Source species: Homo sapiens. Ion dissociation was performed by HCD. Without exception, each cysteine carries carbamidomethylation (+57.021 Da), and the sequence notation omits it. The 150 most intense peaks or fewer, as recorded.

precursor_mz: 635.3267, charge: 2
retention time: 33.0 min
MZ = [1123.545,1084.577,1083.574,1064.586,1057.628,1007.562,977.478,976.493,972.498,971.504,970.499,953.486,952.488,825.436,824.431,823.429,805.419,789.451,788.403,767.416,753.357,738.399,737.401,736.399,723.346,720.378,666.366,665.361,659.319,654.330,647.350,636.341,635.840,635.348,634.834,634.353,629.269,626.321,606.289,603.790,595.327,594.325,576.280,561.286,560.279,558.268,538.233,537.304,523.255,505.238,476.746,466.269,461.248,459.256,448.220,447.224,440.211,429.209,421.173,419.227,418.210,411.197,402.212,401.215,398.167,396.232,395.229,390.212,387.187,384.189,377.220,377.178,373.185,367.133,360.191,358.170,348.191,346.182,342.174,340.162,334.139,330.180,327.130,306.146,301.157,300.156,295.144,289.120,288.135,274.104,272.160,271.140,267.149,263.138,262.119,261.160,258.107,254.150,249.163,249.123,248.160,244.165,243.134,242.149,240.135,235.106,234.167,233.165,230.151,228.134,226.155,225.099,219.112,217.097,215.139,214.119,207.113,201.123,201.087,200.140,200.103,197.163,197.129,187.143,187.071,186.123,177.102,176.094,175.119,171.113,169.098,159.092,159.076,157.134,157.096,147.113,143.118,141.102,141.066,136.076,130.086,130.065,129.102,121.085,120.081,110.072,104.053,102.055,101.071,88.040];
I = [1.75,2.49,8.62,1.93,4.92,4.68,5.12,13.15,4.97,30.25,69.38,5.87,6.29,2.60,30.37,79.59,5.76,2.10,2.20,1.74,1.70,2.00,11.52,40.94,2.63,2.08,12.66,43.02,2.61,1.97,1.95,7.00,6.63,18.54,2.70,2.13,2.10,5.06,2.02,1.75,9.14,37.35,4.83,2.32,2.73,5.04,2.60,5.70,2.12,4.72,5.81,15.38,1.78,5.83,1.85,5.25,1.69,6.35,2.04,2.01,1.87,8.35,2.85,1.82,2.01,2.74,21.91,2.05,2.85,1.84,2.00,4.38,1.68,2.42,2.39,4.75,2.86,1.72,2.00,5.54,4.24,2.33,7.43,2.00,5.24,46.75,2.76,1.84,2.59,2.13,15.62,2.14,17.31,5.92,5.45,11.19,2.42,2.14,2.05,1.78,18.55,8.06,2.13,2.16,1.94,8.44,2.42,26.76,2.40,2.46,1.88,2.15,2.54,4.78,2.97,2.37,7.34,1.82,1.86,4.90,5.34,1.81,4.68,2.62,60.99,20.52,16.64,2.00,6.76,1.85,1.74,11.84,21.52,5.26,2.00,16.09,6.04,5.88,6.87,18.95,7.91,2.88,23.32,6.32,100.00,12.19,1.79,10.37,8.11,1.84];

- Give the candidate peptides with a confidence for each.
  GEIFSAAGAAFTK (0.99)

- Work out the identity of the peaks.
  102.055 = imm(E); 120.081 = imm(F); 121.085 = imm(F) isotope; 129.102 = y1-H2O+; 130.086 = y1-NH3+; 147.113 = y1+; 159.076 = a2+; 187.071 = b2+; 200.103 = int. AAG; 207.113 = int. FS-CO; 215.139 = int. EI-CO; 217.097 = int. FS-H2O; 219.112 = int. AF; 230.151 = y2-H2O+; 233.165 = int. IF-CO; 234.167 = int. IF-CO isotope; 235.106 = int. FS; 243.134 = int. EI; 248.160 = y2+; 249.123 = int. FT; 249.163 = y2+ isotope; 261.160 = int. IF; 271.140 = int. AAGA; 272.160 = a3+; 288.135 = int. FSA-H2O; 300.156 = b3+; 301.157 = b3+ isotope; 306.146 = int. FSA; 330.180 = int. IFS-H2O; 348.191 = int. IFS; 360.191 = y8-NH3++; 377.220 = y3-H2O+; 395.229 = y3+; 396.232 = y3+ isotope; 419.227 = a4+; 429.209 = b4-H2O+; 447.224 = b4+; 466.269 = y4+; 476.746 = y10-H2O++; 537.304 = y5+; 594.325 = y6+; 595.327 = y6+ isotope; 626.321 = prec-H2O++; 647.350 = y7-H2O+; 665.361 = y7+; 666.366 = y7+ isotope; 736.399 = y8+; 737.401 = y8+ isotope; 738.399 = y8+ 2nd isotope; 805.419 = y9-H2O+; 823.429 = y9+; 824.431 = y9+ isotope; 825.436 = y9+ 2nd isotope; 952.488 = y10-H2O+; 953.486 = y10-H2O+ isotope; 970.499 = y10+; 971.504 = y10+ isotope; 1083.574 = y11+; 1084.577 = y11+ isotope; 1123.545 = b12+

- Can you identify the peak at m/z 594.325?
  m/z 594.325 is identified as y6+, representing the last 6 residues (GAAFTK), charge 1+.

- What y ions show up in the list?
  y1, y2, y3, y4, y5, y6, y7, y8, y9, y10 and y11.

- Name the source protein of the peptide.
  BPTF-associated chromatin complex component 1 (BACC1, Q8IXM2), residues 9 to 21.

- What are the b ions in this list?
  b2, b3, b4 and b12.